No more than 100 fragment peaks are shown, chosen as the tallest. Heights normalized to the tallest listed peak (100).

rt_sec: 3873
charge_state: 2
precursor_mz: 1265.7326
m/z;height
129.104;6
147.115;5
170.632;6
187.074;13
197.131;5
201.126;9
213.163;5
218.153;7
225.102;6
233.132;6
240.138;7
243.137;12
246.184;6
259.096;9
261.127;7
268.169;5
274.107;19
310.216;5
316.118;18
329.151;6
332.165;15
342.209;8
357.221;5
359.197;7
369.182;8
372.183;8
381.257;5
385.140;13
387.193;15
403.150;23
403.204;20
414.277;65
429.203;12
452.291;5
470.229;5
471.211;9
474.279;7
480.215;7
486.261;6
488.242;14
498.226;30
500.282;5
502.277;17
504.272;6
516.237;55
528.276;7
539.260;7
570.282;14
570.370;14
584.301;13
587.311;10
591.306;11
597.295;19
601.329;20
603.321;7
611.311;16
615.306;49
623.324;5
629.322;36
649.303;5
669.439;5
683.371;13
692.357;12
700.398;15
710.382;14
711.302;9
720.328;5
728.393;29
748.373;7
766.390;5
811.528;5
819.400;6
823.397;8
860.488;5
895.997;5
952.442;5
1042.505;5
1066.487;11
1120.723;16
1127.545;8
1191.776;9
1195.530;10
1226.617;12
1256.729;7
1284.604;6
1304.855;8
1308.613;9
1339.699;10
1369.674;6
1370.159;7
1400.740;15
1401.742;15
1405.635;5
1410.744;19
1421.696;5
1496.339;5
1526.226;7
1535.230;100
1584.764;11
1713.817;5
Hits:
- HSTGGVGDTTTLVLAPLVAAVGVPVAK - 0.80
- HSTGGVGDTTTIVLAPLVAAVGVPVAK - 0.15
Peak identities, assuming the first: y1 = 147.115, y2 = 218.153, y4 = 414.277, y6 = 570.370, y7 = 669.439, y12 = 1120.723, y14 = 1304.855, b2 = 225.102, b6 = 539.260, b12 = 1127.545, b13 = 1226.617, b14 = 1339.699, b15 = 1410.744, b19++ = 895.997, y1-H2O = 129.104, y2-NH3 = 201.126, parent-H2O++ = 1256.729

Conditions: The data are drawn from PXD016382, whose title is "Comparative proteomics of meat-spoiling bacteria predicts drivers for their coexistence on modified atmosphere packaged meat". The sample: material: bacterial cells; medium: meat simulation medium; time: exponential growth phase. Proteins were proteolysed with trypsin. Spectra were recorded on Q Exactive HF-X using HCD fragmentation.